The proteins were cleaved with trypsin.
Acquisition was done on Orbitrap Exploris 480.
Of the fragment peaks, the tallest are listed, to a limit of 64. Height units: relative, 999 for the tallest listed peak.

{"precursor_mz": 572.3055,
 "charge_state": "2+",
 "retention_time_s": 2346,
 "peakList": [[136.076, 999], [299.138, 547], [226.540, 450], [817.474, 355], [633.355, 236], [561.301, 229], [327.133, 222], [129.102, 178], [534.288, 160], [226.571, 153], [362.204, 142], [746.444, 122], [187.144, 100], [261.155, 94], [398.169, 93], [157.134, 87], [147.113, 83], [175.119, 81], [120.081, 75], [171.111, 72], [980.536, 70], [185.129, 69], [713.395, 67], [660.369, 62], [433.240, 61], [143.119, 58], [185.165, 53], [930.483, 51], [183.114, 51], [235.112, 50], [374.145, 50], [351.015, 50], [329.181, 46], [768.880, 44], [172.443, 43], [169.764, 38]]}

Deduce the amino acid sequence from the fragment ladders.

Precursor at m/z 572.3055 and 2+, hence neutral mass 1142.596 Da.

y series, C-terminal end first, starting from the mass of water plus a proton (19.018):
y1 147.113: +128.095 = K
y ion 261.155: +114.042 = a gap consistent with N, or G + G
y ion 362.204: +101.049 = T
y ion 433.240: +71.036 = A
y ion 534.288: +101.048 = T
y ion 633.355: +99.067 = V
y ion 746.444: +113.089 = L/I
y ion 817.474: +71.030 = A
y ion 980.536: +163.062 = Y
Delta (MH+ - last y): 163.07 = Y

b-ion ladder, read starting at the N-terminus, from a single proton (1.007):
b2 327.133: +326.126 = a gap consistent with Y + Y
b3 398.169: +71.036 = A

Together the steps give YYALVTAT[114.042]K, with each open stretch written as its mass. Any L could be I.

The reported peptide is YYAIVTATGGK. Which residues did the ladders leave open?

The gap of 114.042 is GG, calculated 114.043.
Whole peptide: calculated 1142.597 Da, measured 1142.596.

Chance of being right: 99%
Fragment matches:
y1-H2O	129.102
imm. Y	136.076
y1	147.113
AI-CO internal	157.134
AI internal	185.129
y3	261.155
a2	299.138
b2	327.133
y4	362.204
b3	398.169
y5	433.240
y6	534.288
y7	633.355
y8	746.444
y9	817.474
y10	980.536